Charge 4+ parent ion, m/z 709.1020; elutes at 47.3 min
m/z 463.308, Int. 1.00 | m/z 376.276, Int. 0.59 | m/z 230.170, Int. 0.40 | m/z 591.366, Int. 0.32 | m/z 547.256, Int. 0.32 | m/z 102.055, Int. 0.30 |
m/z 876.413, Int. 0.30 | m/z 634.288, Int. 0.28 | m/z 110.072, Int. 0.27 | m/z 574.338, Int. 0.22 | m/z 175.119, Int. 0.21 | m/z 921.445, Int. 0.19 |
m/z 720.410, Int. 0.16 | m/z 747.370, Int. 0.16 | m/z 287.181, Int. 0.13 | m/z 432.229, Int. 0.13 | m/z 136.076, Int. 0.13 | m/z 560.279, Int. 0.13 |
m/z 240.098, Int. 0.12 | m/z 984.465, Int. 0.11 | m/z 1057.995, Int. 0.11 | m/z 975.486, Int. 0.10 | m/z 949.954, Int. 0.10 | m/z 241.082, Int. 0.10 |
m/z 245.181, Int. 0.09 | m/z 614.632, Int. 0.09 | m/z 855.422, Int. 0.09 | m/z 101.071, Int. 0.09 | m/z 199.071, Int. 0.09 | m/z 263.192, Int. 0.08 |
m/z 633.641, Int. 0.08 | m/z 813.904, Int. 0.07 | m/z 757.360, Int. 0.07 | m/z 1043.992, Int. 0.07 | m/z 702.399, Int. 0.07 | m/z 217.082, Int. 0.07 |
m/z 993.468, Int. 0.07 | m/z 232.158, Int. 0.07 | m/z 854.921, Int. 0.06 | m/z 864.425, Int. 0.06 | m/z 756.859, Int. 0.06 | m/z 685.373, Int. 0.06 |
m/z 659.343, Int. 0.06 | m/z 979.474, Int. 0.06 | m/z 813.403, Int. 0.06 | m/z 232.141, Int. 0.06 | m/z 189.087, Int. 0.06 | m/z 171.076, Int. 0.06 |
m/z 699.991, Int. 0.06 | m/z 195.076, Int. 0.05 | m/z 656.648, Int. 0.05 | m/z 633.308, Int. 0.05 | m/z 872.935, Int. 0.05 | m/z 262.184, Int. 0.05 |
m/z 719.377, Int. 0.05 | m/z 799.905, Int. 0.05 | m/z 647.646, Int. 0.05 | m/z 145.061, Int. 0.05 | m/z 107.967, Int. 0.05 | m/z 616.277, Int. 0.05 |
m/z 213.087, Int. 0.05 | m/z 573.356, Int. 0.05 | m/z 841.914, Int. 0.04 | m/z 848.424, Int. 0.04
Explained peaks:
imm Q	101.071
imm E	102.055
imm H	110.072
internal GS	145.061
internal SE-CO	189.087
internal SE-H2O	199.071
internal SE	217.082
tag ion	230.170
y2^2	232.158
y3-H2O^2	287.181
y1	376.276
b2	432.229
y2	463.308
b3	547.256
y3-H2O	573.356
y3-NH3	574.338
y3	591.366
b4-H2O	616.277
b15^3	633.308
b15^3 13C	633.641
b4	634.288
y4-H2O	702.399
a5	719.377
y4	720.410
b5	747.370
b11^2	756.859
b11^2 13C	757.360
b12^2	813.403
b12^2 13C	813.904
a6	848.424
b13-H2O^2	854.921
b13-H2O^2 13C	855.422
b6	876.413
y14-NH3^2	921.445
b7	975.486
b16-NH3^2	984.465
Plausible peptides: {"[TMT6plex]-SDDSIEVHDRELTNGSEEQSK[TMT6plex]": "secure, 99%"}
PTMs: a TMT 6/10/11-plex tag on the N-terminus and a TMT 6/10/11-plex tag on K21 | Chemical formula: C110[13C]8H191N31[15N]2O47 | Cleavages seen: 13 of 20 | Measured neutral mass: 2832.379 Da | Order not shown by the fragments: S1-D2, H8-E11, T13-G15, S16-E17

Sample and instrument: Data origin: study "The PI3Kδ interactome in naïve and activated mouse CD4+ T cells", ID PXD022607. Organism: Mus musculus. Conditions of this sample: material: CD4+ T cell blasts; extract: streptavidin affinity purification; mixed: p110δ-AviTag vs control pull-down, unstimulated vs TCR-stimulated. Peptides were produced with trypsin as the protease. Peptides were fragmented with HCD and the spectra were recorded on Q Exactive Plus.